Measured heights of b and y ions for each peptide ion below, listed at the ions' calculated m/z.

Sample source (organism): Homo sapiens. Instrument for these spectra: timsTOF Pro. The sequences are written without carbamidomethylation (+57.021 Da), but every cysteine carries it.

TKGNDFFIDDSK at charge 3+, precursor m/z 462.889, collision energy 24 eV
464.1987: 35 (y4)
516.2413: 25 (b5)
577.2617: 35 (b10^2+)
577.2828: 56 (y5)
663.3097: 100 (b6)
724.3512: 35 (y6)
810.3781: 31 (b7)

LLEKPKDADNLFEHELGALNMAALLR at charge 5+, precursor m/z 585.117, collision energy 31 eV
227.1754: 52 (b2)
288.2030: 46 (y2)
355.2340: 90 (b6^2+)
356.2180: 41 (b3)
401.2871: 45 (y3)
472.3242: 100 (y4)
484.3130: 51 (b4)
543.3613: 83 (y5)
674.4018: 51 (y6)
788.4447: 31 (y7)
825.9279: 32 (b14^2+)
842.9456: 61 (y15^2+)
890.4492: 32 (b15^2+)
895.5247: 22 (b8)
946.9913: 48 (b16^2+)
975.5020: 54 (b17^2+)
1010.5517: 54 (b9)
1011.0206: 60 (b18^2+)
1124.5946: 27 (b10)
1237.6787: 30 (b11)
1513.7897: 14 (b13)

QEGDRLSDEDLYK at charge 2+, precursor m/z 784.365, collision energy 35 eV
310.1761: 100 (y2)
423.2602: 70 (y3)
538.2872: 30 (y4)
667.3297: 79 (y5)
699.3420: 26 (b6)
786.3741: 28 (b7)
869.3887: 39 (y7)
901.4010: 95 (b8)
1030.4436: 46 (b9)
1145.4706: 60 (b10)
1258.5546: 7 (b11)

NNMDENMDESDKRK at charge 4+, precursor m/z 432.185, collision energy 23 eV
317.1876: 57 (y5^2+)
431.3089: 46 (y3)
439.2223: 22 (y7^2+)
475.1606: 100 (b4)
504.7426: 37 (y8^2+)
546.3358: 39 (y4)
561.7640: 89 (y9^2+)
633.3679: 44 (y5)

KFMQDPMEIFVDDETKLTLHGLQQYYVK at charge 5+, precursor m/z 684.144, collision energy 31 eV
374.1783: 65 (b6^2+)
535.2697: 38 (b4)
568.2984: 56 (y9^2+)
650.2966: 70 (b5)
747.3494: 56 (b6)
795.9537: 40 (y13^2+)
878.3899: 63 (b7)
968.5124: 43 (y16^2+)
998.5306: 20 (y8)
1007.4325: 37 (b8)
1026.0259: 100 (y17^2+)
1075.5601: 66 (y18^2+)
1248.6736: 36 (y10)

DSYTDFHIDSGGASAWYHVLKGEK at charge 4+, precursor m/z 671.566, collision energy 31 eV
333.1768: 71 (y3)
366.1296: 48 (b3)
405.7452: 100 (y7^2+)
461.2718: 44 (y4)
467.1772: 44 (b4)
487.2769: 44 (y8^2+)
574.3559: 80 (y5)
580.3166: 75 (y9^2+)
659.3511: 42 (y11^2+)
673.4243: 42 (y6)
727.2969: 30 (b14^2+)
751.8912: 57 (y14^2+)
795.4072: 63 (y15^2+)
810.4832: 48 (y7)
852.9207: 69 (y16^2+)
855.8552: 26 (b16^2+)
866.3315: 87 (b7)
909.4626: 58 (y17^2+)
973.5466: 38 (y8)
977.9921: 49 (y18^2+)
979.4156: 22 (b8)
1230.6630: 7 (y10)
1284.6113: 17 (y23^2+)

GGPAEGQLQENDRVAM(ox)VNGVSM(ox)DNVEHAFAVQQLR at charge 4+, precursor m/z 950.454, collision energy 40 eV
283.1401: 68 (b4)
412.1827: 100 (b5)
416.2616: 57 (y3)
469.2041: 47 (b6)
544.3202: 26 (y4)
597.2627: 64 (b7)
649.3542: 59 (y11^2+)
706.3757: 62 (y12^2+)
710.3468: 73 (b8)
714.4257: 34 (y6)
726.3473: 76 (b14^2+)
838.4053: 89 (b9)
861.4941: 94 (y7)
880.9229: 26 (y15^2+)
932.5312: 44 (y8)
941.9392: 53 (b18^2+)
958.9678: 88 (y17^2+)
1015.9893: 55 (y18^2+)
1065.5234: 73 (y19^2+)
1081.4908: 22 (b11)
1174.5597: 75 (y21^2+)

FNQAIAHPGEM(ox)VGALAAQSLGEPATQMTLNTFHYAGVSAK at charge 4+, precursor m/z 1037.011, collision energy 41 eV
305.1819: 33 (y3)
390.1772: 40 (b3)
461.2143: 9 (b4)
461.2718: 22 (y5)
532.3090: 47 (y6)
574.2984: 58 (b5)
606.7770: 40 (b11^2+)
645.3355: 34 (b6)
656.3112: 32 (b12^2+)
684.8219: 43 (b13^2+)
695.3723: 53 (y7)
704.8646: 46 (y13^2+)
720.3405: 62 (b14^2+)
776.8824: 79 (b15^2+)
782.3944: 32 (b7)
812.4011: 24 (b16^2+)
832.4312: 24 (y8)
834.4141: 19 (y15^2+)
847.9196: 44 (b17^2+)
884.9380: 30 (y16^2+)
911.9489: 100 (b18^2+)
955.4649: 36 (b19^2+)
968.9829: 35 (y18^2+)
979.4996: 30 (y9)
1033.5043: 32 (y19^2+)
1040.5177: 35 (b21^2+)
1062.0149: 62 (y20^2+)
1065.5112: 21 (b10)
1105.0389: 31 (b22^2+)
1118.5570: 44 (y21^2+)
1153.5653: 25 (b23^2+)
1162.0730: 27 (y22^2+)
1194.5902: 21 (y11)
1212.5466: 40 (b11)
1261.6208: 26 (y24^2+)
1297.1394: 41 (y25^2+)
1307.6743: 5 (y12)
1368.6365: 5 (b13)
1439.6736: 26 (b14)
1552.7577: 11 (b15)

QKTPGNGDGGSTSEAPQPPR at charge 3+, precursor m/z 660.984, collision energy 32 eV
272.1717: 58 (y2)
333.1901: 80 (y6^2+)
358.2085: 34 (b3)
369.2245: 48 (y3)
428.2014: 46 (b9^2+)
456.7121: 66 (b10^2+)
497.2831: 36 (y4)
512.2827: 44 (b5)
594.3358: 100 (y5)
626.3256: 39 (b6)
649.8022: 62 (y13^2+)
658.7893: 51 (b14^2+)
665.3729: 42 (y6)
794.4155: 44 (y7)
798.3741: 39 (b8)
881.4476: 56 (y8)
982.4952: 53 (y9)
999.4490: 15 (b11)
1069.5272: 29 (y10)

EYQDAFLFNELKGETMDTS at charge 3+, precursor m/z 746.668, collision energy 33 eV
293.1132: 37 (b2)
322.1245: 79 (y3)
421.1718: 57 (b3)
453.1650: 60 (y4)
536.1987: 62 (b4)
554.2126: 26 (y5)
607.2358: 35 (b5)
686.3085: 58 (y12^2+)
740.2767: 45 (y7)
754.3043: 97 (b6)
867.3883: 65 (b7)
868.3717: 100 (y8)
893.4202: 46 (b15^2+)
909.4167: 69 (y16^2+)
981.4557: 76 (y9)
1014.4567: 77 (b8)
1016.4539: 43 (b17^2+)
1110.4983: 63 (y10)
1224.5413: 50 (y11)

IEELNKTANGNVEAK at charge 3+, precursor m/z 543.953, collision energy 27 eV
372.1765: 74 (b3)
560.3038: 70 (y5)
617.3253: 29 (y6)
629.8411: 100 (y12^2+)
642.3331: 45 (b12^2+)
694.3624: 81 (y13^2+)
731.3682: 21 (y7)
758.8837: 45 (y14^2+)
903.4531: 45 (y9)